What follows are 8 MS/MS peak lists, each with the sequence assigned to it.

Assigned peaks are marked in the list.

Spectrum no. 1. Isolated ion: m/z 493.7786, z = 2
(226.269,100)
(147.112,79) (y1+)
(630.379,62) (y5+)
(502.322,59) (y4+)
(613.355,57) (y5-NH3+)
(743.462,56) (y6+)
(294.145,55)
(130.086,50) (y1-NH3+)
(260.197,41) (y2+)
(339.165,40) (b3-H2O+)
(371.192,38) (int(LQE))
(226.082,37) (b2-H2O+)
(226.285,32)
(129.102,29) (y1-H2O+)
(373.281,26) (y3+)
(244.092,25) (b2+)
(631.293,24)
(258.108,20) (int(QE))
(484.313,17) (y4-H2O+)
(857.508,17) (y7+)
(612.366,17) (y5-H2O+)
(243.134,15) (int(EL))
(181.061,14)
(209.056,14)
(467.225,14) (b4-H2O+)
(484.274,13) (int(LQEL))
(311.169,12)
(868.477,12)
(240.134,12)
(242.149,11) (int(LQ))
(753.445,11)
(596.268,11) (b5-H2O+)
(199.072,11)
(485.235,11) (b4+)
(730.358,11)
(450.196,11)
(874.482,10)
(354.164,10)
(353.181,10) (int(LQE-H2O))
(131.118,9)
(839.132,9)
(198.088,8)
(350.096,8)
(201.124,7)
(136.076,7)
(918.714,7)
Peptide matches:
1. ENLQELIK	99%

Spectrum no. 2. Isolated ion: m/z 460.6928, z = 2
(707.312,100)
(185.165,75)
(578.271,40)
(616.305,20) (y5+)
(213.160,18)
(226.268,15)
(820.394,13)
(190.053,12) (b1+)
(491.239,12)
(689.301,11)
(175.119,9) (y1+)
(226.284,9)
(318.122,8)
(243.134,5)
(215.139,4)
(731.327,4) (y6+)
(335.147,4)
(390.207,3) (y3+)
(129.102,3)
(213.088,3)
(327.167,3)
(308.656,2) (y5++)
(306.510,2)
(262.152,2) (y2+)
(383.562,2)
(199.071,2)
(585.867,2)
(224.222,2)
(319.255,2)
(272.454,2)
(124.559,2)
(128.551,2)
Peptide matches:
1. (ac)-M(ox)DPEQSR	90%

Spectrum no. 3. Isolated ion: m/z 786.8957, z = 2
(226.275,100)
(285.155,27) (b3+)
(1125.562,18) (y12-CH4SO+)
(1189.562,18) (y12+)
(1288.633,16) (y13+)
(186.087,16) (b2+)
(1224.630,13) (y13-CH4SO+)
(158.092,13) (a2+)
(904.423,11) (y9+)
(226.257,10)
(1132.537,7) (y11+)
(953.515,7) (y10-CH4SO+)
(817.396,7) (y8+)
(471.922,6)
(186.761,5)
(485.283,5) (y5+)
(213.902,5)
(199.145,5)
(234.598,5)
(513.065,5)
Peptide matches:
1. NAVVGDLSAM(ox)NPGGVR	90%

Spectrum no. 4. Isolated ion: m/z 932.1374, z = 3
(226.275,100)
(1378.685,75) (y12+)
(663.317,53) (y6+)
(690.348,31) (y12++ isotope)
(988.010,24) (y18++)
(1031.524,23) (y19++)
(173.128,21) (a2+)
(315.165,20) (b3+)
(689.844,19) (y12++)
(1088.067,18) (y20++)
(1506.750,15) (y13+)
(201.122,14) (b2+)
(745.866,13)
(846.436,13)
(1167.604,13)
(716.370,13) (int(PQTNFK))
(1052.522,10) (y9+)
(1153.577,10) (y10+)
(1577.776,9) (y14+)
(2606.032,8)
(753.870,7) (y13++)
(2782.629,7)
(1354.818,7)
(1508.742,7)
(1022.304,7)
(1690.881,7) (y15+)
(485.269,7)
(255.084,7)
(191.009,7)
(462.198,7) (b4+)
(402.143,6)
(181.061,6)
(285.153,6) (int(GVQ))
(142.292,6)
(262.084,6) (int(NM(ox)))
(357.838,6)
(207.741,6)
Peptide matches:
1. SINM(ox)GTLSGVQLAQPQTNFKPYGGNR	99%

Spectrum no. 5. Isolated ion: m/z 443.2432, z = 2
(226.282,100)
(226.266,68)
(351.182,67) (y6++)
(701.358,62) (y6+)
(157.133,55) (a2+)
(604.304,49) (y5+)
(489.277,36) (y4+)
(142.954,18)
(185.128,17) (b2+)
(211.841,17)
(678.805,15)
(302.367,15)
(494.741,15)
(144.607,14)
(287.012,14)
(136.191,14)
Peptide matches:
1. ALPDVNTR	90%

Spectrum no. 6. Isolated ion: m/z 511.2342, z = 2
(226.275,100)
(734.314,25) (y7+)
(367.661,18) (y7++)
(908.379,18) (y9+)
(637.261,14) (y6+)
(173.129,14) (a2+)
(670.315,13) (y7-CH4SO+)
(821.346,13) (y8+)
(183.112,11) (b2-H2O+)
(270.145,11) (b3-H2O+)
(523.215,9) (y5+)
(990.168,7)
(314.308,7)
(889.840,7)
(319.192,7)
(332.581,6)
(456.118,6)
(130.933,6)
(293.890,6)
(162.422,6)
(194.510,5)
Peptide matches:
1. LSSPNGGM(ox)DK	99%

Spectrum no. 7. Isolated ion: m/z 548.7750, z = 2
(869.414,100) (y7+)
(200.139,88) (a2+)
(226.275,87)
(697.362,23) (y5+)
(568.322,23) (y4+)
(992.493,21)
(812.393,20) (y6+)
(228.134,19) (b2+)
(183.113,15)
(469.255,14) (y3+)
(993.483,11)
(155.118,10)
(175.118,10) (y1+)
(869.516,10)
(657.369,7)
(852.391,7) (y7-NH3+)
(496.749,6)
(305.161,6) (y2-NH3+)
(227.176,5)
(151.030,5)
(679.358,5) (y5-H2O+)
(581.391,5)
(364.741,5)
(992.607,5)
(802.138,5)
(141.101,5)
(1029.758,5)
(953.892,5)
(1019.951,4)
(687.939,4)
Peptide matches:
1. NLGDEVFFR	99%

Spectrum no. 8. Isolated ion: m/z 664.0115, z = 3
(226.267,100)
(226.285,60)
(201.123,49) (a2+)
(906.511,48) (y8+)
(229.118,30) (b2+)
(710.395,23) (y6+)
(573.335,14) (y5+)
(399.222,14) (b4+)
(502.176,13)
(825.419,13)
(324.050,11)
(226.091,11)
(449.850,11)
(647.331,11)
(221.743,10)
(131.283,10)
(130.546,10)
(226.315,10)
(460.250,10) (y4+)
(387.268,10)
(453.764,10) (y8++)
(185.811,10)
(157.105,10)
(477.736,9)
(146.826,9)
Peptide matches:
1. DILGLADEDAAPVHIEVGR	90%

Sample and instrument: Species listed for the study: Synechocystis sp. PCC 6803 and Chlamydomonas reinhardtii. Experimental condition: extract: co-immunoprecipitation eluate, in-gel trypsin digest. The protease used was trypsin. Tandem mass spectra were obtained by HCD.